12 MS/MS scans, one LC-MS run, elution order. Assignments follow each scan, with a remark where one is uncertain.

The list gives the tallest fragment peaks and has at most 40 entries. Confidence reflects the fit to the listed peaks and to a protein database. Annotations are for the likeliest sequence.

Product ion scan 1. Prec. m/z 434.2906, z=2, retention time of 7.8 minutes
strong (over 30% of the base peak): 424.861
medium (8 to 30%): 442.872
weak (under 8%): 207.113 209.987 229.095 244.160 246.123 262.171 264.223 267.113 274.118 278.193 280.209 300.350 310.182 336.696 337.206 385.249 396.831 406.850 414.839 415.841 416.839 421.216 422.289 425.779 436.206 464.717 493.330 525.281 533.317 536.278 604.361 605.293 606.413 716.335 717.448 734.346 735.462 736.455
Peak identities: b(2)-H2O at 244.160, b(2) at 262.171, y(2) at 264.223, y(4) at 422.289, p-NH3^2 at 425.779, y(5) at 493.330, b(6) at 604.361, y(6) at 606.413, b(7) at 717.448, y(7) at 735.462
Match: K[Label:2H(4)]ELASALK[Label:2H(4)]
Probability: 90%
Formula: C38H62[2H]8N10O12
Order not shown by the fragments: S5-A6

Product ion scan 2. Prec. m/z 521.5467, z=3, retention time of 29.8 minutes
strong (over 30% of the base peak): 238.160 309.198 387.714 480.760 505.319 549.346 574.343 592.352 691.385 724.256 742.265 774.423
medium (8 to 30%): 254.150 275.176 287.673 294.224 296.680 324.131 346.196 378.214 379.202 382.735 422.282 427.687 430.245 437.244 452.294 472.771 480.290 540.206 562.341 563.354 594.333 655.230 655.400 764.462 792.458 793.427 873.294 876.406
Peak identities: y(2) at 238.160, y(6)-H3PO4^2 at 296.680, y(3) at 309.198, b(3) at 324.131, y(4) at 422.282, y(5)-H3PO4 at 505.319, b(5) at 540.206, y(6)-H3PO4 at 592.352, b(6) at 655.230, b(7)-H2O at 724.256, b(7) at 742.265, b(8) at 873.294
Match: GHESEDSMST[Phospho]LAGR[Label:13C(6)]
Probability: 90%
Runners-up: GHESEDSMS[Phospho]TLAGR[Label:13C(6)], probability 5%
The doubt is over which residue is modified.
Formula: C51[13C]6H94N19O28PS
Order not shown by the fragments: G1-E3, S4-E5, S9-T10, G13-R14

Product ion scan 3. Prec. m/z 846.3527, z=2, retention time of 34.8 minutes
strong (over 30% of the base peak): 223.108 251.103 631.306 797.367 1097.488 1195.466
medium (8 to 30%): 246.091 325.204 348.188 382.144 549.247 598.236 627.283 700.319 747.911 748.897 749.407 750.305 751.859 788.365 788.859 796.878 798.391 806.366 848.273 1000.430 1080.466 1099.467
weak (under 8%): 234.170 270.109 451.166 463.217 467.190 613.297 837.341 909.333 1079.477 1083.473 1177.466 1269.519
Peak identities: y(3) at 325.204, y(8)-H2O^2 at 467.190, b(5) at 627.283, p-H3PO4^2 at 797.367, p-H2O^2 at 837.341, b(9)-H3PO4 at 1083.473, b(11)-H3PO4 at 1269.519
Match: R[Label:13C(6)]DSFDNC[Carbamidomethyl]S[Phospho]LGESSK[Label:2H(4)]
Probability: 55%

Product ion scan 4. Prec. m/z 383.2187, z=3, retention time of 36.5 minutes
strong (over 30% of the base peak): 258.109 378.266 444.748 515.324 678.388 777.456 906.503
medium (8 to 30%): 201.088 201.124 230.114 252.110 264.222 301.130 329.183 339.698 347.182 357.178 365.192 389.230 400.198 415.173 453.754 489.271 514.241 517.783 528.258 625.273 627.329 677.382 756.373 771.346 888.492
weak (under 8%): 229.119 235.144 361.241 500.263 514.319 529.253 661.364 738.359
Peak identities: int(AE) at 201.088, int(EV-CO) at 201.124, int(EV) at 229.119, int(HN) at 252.110, int(GAE) at 258.109, y(2) at 264.222, int(YH) at 301.130, y(5)^2 at 339.698, int(GAEV) at 357.178, y(3)-NH3 at 361.241, int(HNL) at 365.192, y(3) at 378.266, y(6)^2 at 389.230, int(VYH) at 400.198, int(YHN) at 415.173, y(7)-H2O^2 at 444.748, y(7)^2 at 453.754, y(8)^2 at 489.271, int(VYHN) at 514.241, y(4) at 515.324, y(9)^2 at 517.783, int(YHNL) at 528.258, y(5)-NH3 at 661.364, y(5) at 678.388, y(6) at 777.456, y(7)-H2O at 888.492, y(7) at 906.503
Match: IGAEVYHNLK[Label:2H(4)]
Probability: 99%
Formula: C52H78[2H]4N14O15
Order not shown by the fragments: L9-K10

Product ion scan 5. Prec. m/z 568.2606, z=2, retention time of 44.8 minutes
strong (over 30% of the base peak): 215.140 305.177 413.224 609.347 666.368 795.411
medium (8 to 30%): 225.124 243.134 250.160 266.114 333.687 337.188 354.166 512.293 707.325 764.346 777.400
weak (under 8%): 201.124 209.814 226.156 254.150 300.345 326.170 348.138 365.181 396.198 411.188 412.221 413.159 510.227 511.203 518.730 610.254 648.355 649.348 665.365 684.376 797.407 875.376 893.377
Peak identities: a(2) at 215.140, b(2)-H2O at 225.124, b(2) at 243.134, y(2)-H3PO4 at 250.160, int(GPV) at 254.150, y(5)-H3PO4^2 at 305.177, y(6)-H3PO4^2 at 333.687, y(2) at 348.138, y(5)^2 at 354.166, b(4)-H2O at 411.188, y(3)-H3PO4 at 413.224, y(3) at 511.203, y(4)-H3PO4 at 512.293, y(5)-H3PO4 at 609.347, y(6)-H3PO4 at 666.368, y(5) at 707.325, y(6) at 764.346, y(7)-H3PO4 at 795.411, y(7)-H2O at 875.376
Match: ELEGPVYS[Phospho]R[Label:13C(6)]
Probability: 99%
Formula: C40[13C]6H73N12O19P
Order not shown by the fragments: E1-L2, P5-V6, S8-R9

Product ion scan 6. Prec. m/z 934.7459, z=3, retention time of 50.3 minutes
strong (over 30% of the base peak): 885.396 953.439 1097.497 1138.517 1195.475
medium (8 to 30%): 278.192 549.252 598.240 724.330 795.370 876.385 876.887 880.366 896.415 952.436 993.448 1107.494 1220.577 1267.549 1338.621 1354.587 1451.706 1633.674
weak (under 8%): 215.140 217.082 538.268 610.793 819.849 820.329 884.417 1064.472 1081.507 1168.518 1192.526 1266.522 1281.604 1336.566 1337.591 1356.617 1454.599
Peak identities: y(2) at 278.192, y(9)-H3PO4^2 at 549.252, y(9)^2 at 598.240, b(10)^2 at 610.793, b(14)-H2O^2 at 795.370, b(7) at 880.366, b(8) at 993.448, y(9)-H3PO4 at 1097.497, b(9) at 1107.494, y(9) at 1195.475, b(10) at 1220.577, y(10) at 1266.522, y(12)-H3PO4 at 1356.617, y(12) at 1454.599
Match: K[Label:2H(4)]EC[Carbamidomethyl]EEEAINIQSTAPEEEHES[Phospho]PR[Label:13C(6)]
Probability: 90%
Formula: C104[13C]6H171[2H]4N32O49PS
Order not shown by the fragments: K1-A7, S12-T13, P15-S21, P22-R23

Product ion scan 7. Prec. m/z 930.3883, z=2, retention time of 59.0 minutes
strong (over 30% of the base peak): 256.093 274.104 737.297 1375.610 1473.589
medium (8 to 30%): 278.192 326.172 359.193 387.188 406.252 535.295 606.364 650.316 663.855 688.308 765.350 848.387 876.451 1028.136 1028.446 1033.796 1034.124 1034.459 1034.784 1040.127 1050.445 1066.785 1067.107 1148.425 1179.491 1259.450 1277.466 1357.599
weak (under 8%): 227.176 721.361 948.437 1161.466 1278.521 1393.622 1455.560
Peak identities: b(3)-H2O at 256.093, b(3) at 274.104, y(2) at 278.192, int(PVE) at 326.172, a(4) at 359.193, b(4) at 387.188, y(4) at 406.252, y(5) at 535.295, y(6) at 650.316, y(13)-H3PO4^2 at 688.308, y(13)^2 at 737.297, y(7) at 765.350, y(8)-H3PO4 at 848.387, y(10)-H3PO4 at 1050.445, y(10) at 1148.425, y(11)-H3PO4 at 1179.491, y(11)-H2O at 1259.450, y(11) at 1277.466, y(13)-H3PO4 at 1375.610, y(13) at 1473.589
Match: DSAIPVESDT[Phospho]DDEGAPR[Label:13C(6)]
Probability: 95%
Runners-up: DSAIPVES[Phospho]DTDDEGAPR[Label:13C(6)], probability 5%
The doubt is over which residue is modified.
Formula: C65[13C]6H113N20O36P
Order not shown by the fragments: D1-A3, P5-V6, S8-T10, G14-A15, P16-R17

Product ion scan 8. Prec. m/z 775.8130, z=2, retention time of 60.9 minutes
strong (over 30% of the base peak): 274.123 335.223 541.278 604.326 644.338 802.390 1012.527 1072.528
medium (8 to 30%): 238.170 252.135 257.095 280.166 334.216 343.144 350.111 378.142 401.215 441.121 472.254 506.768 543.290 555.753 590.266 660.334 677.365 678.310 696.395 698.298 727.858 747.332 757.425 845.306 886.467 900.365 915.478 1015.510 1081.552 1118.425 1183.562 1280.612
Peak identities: y(2) at 238.170, b(2) at 274.123, y(3) at 335.223, b(3)-H3PO4 at 343.144, int(S[Phospho]PL) at 378.142, b(3) at 441.121, y(10)-H3PO4^2 at 506.768, y(10)^2 at 555.753, y(11)-H3PO4^2 at 590.266, y(6) at 604.326, y(8)-H3PO4 at 802.390, y(8) at 900.365, y(9)-H3PO4 at 915.478, y(10)-H3PO4 at 1012.527, b(10)-H3PO4 at 1118.425
Match: LC[Carbamidomethyl]S[Phospho]PLS[Phospho]EPGDPSK[Label:2H(4)]
Probability: 99%
Formula: C58H93[2H]4N15O28P2S
Order not shown by the fragments: L1-C2, P4-L5, S6-E7, P8-D10, S12-K13

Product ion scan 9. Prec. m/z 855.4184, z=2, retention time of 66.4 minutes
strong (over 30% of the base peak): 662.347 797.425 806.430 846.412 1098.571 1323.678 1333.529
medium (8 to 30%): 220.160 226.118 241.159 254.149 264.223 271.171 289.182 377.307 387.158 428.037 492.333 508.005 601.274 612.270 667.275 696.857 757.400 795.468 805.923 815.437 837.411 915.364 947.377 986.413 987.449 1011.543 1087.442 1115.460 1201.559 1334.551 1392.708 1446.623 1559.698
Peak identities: b(2) at 220.160, int(PQ) at 226.118, y(2) at 264.223, b(3)-H3PO4 at 289.182, y(3) at 377.307, b(3) at 387.158, y(4) at 492.333, b(5) at 612.270, y(12)^2 at 662.347, b(12)^2 at 667.275, y(13)-H3PO4^2 at 696.857, y(7) at 795.468, p-H3PO4^2 at 806.430, p-H2O^2 at 846.412, b(8) at 915.364, y(9) at 1011.543, y(10) at 1098.571, y(12) at 1323.678, b(12) at 1333.529, y(13)-H3PO4 at 1392.708, b(13) at 1446.623, b(14) at 1559.698
Match: K[Label:2H(4)]SS[Phospho]PQSTDTAMDLLK[Label:2H(4)]
Probability: 95%
Formula: C67H109[2H]8N18O29PS
Order not shown by the fragments: K1-S2, P4-Q5, T7-D8, T9-M11

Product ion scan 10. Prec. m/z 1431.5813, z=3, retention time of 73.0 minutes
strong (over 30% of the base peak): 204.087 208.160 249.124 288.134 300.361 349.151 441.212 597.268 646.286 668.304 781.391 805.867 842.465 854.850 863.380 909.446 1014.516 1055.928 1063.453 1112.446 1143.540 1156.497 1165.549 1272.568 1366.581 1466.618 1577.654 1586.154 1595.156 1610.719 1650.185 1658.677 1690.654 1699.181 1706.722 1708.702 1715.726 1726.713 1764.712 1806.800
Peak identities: y(2) at 208.160, b(2) at 249.124, b(3)-H2O at 288.134, int(GYQ) at 349.151, b(5) at 597.268, b(6) at 668.304, b(7) at 781.391, y(7) at 842.465, y(15)-H3PO4^2 at 854.850, b(8) at 909.446, y(9) at 1014.516, y(21)-H3PO4^2 at 1112.446, y(15)-H3PO4 at 1708.702
Match: FTGYQAIQQQSSSETEGEGGNTADAS[Phospho]S[Phospho]EEEGDR[Label:13C(6)]VEEDGK[Label:2H(4)]
Probability: 80%

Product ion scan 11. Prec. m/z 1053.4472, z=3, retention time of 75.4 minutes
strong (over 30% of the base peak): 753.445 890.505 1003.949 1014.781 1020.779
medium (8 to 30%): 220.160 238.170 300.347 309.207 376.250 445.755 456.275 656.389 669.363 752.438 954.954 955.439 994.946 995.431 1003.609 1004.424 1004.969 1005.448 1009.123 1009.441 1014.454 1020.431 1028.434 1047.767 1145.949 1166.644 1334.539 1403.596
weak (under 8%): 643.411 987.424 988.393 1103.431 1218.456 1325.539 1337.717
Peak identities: b(2) at 220.160, y(2) at 238.170, y(3) at 309.207, b(4) at 376.250, y(8)^2 at 445.755, y(4) at 456.275, y(6) at 656.389, y(12)^2 at 669.363, y(7) at 753.445, y(8) at 890.505, b(9) at 988.393, b(10)-H3PO4 at 1005.448, p-H3PO4^3 at 1020.779, p-NH3^3 at 1047.767, y(10) at 1166.644, b(11) at 1218.456, y(12) at 1337.717
Match: K[Label:2H(4)]SGVSS[Phospho]DNEDDDDEEDGNYLHPSLFASK[Label:2H(4)]
Probability: 45%
Runners-up: K[Label:2H(4)]SGVS[Phospho]SDNEDDDDEEDGNYLHPSLFASK[Label:2H(4)], probability 40%
The doubt is over which residue is modified.

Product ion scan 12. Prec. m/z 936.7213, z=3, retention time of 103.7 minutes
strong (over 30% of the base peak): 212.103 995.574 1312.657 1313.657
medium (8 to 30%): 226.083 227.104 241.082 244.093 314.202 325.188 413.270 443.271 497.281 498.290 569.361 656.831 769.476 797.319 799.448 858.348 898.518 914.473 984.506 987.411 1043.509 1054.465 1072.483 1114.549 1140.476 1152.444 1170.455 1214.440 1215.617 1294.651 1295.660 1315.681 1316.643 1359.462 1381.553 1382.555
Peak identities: y(2) at 314.202, y(3) at 413.270, y(9)^2 at 498.290, y(5) at 569.361, y(7) at 769.476, y(8) at 898.518, y(9) at 995.574
Match: AAYGDLS[Phospho]S[Phospho]EEEEENEPESLGVVYK[Label:2H(4)]
Probability: 70%
Runners-up: AAY[Phospho]GDLS[Phospho]SEEEEENEPESLGVVYK[Label:2H(4)], probability 10%; AAY[Phospho]GDLSS[Phospho]EEEEENEPESLGVVYK[Label:2H(4)], probability 5%
The doubt is over which residue is modified.

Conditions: The sample was sourced from Homo sapiens. Sample conditions: strain: Jurkat (CD22BBz CAR clone) co-incubated with NALM6; material: cells; time: 15 min co-incubation; extract: phosphopeptides (TiO2 and Fe-NTA enrichment); fraction: high pH fraction 6. The protein sample was treated with trypsin for digestion. Measured on Q Exactive HF-X (HCD).